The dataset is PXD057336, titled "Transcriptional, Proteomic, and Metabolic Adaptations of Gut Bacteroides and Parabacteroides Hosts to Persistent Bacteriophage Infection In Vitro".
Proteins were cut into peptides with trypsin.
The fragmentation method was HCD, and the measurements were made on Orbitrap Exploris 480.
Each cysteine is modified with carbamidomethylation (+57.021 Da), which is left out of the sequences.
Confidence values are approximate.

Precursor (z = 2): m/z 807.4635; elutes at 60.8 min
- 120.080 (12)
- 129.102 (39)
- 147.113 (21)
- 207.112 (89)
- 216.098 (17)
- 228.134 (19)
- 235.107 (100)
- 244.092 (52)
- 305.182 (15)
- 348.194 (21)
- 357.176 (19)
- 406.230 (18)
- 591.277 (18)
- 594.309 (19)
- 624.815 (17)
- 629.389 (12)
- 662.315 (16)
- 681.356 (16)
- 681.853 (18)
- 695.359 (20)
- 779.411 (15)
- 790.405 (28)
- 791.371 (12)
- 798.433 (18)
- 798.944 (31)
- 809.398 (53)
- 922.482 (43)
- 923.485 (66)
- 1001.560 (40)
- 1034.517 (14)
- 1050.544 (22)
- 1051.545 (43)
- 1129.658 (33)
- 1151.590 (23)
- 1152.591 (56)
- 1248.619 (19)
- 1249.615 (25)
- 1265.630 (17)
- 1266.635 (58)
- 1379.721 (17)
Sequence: DQLKKGIDTLANAVK (confidence 0.90)
Elemental formula: C70H124N20O23
Bond coverage: 5 of 14
From protein: Chaperonin GroEL (groL, A0A414L7M1)
Position in protein: 13-27
Taxon: Bacteroides intestinalis
Order not fixed by the main ion series: D1-Q2, G6-V14
Fragment annotation: 129.102 -> y1-H2O, 147.113 -> y1, 216.098 -> a2, 244.092 -> b2, 357.176 -> b3, 798.944 -> precursor-NH3++, 1001.560 -> y10, 1129.658 -> y11
Likely also present: SFLNTQLNTSTTGTK, charge 2, m/z 806.91; its peaks: 235.107 -> b2, 305.182 -> y3, 348.194 -> b3, 406.230 -> y4, 594.309 -> y6, 695.359 -> y7, 809.398 -> y8, 922.482 -> y9, 1050.544 -> y10, 1151.590 -> y11, 1265.630 -> y12